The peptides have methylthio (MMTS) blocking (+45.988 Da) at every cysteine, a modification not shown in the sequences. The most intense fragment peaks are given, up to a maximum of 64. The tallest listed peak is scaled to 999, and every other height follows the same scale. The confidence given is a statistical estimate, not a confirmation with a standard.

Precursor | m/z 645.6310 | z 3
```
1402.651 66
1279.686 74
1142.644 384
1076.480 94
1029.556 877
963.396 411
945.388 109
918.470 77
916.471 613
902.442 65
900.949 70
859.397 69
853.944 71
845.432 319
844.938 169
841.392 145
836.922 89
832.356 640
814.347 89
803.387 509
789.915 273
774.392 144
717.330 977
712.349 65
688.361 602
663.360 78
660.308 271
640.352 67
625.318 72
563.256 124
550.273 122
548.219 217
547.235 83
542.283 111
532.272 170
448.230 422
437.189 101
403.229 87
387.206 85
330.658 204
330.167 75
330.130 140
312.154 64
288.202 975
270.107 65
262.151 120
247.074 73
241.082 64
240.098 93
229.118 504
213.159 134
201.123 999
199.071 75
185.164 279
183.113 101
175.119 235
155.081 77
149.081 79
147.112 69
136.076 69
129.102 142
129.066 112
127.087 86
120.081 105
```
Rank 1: IVEEATSEIMDGPDWSR
Chance of being right: 0.99
Mods: none
Theoretical neutral mass: 1933.8728 Da
Order taken from the database: I1-V2, E3-A5, T6-E8
Identified fragments: [(717.330, "y6"), (832.356, "y7"), (448.230, "y3"), (963.396, "y8"), (185.164, "a2"), (660.308, "y5"), (175.119, "y1"), (330.658, "y5^2"), (841.392, "b8-H2O"), (330.130, "internal-EEA"), (213.159, "b2"), (563.256, "y4"), (262.151, "y2"), (542.283, "b5"), (945.388, "y8-H2O"), (1076.480, "y9"), (814.347, "y7-H2O"), (330.167, "internal-SEI"), (625.318, "b6-H2O"), (859.397, "b8"), (712.349, "b7-H2O"), (270.107, "internal-DGP"), (312.154, "internal-SEI-H2O")]
Likely interfering peptide: VEQGGANHILLDGVEDLR, charge 3, m/z 645.67; its peaks: b2 229.118, y2 288.202, y3 403.229, y4 532.272, y6 688.361, y7 803.387, y8 916.471, y9 1029.556, y10 1142.644

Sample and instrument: This sample is of Marchantia polymorpha origin. Proteins were proteolysed with trypsin. Acquired on Orbitrap Exploris 480 with HCD.